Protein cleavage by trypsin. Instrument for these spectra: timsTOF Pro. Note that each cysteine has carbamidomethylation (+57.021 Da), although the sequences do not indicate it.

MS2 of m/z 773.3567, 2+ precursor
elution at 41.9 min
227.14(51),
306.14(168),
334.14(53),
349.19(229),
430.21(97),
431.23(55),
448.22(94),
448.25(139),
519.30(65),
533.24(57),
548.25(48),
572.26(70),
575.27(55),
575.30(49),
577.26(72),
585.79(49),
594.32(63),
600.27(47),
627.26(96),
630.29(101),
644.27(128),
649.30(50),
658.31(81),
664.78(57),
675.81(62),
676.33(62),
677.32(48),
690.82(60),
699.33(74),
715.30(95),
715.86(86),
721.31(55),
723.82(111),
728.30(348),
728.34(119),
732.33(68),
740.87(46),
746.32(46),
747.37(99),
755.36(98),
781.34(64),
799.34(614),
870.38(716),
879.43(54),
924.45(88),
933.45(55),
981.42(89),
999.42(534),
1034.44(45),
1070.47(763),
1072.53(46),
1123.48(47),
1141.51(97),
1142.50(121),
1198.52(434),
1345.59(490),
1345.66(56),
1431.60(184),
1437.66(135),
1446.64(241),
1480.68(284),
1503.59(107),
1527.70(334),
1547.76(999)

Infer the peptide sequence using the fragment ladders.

Since the precursor at m/z 773.3567 has charge 2+, its neutral mass is 1544.699 Da.

y ladder as read from the C-terminus, with water plus a proton (19.018) as the base:
y? 627.26: +608.24 = a stretch of undetermined residues
y? 728.30: +101.04 = T
y? 799.34: +71.04 = A
y? 870.38: +71.04 = A
y? 999.42: +129.04 = E
y? 1070.47: +71.05 = A
y? 1141.51: +71.04 = A
y? 1198.52: +57.01 = G
y? 1345.59: +147.07 = F
y? 1446.64: +101.05 = T
The gap from the last y ion to the whole peptide (MH+) is 99.07, which corresponds to V

Beginning at a proton (1.007), read the b ions from the N-terminus:
b? 676.33: +675.32 = a stretch of undetermined residues
b? 747.37: +71.04 = A

These singly charged ions give only part of the sequence: VTFGAAEAAT[608.24].

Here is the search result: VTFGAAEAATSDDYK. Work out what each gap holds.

- SDDYK: calculated 608.244, observed 608.24
Peptide mass: 1544.699 Da (calculated).

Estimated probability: 0.99
Peak identities: 306.14 (int TFG) | 627.26 (y5+) | 658.31 (b7-H2O+) | 664.78 (y13-NH3++) | 676.33 (b7+) | 715.30 (y14-NH3++) | 723.82 (y14++) | 728.30 (y6+) | 747.37 (b8+) | 781.34 (y7-H2O+) | 799.34 (y7+) | 870.38 (y8+) | 981.42 (y9-H2O+) | 999.42 (y9+) | 1070.47 (y10+) | 1123.48 (y11-H2O+) | 1141.51 (y11+) | 1142.50 (y11+ 13C) | 1198.52 (y12+) | 1345.59 (y13+) | 1446.64 (y14+)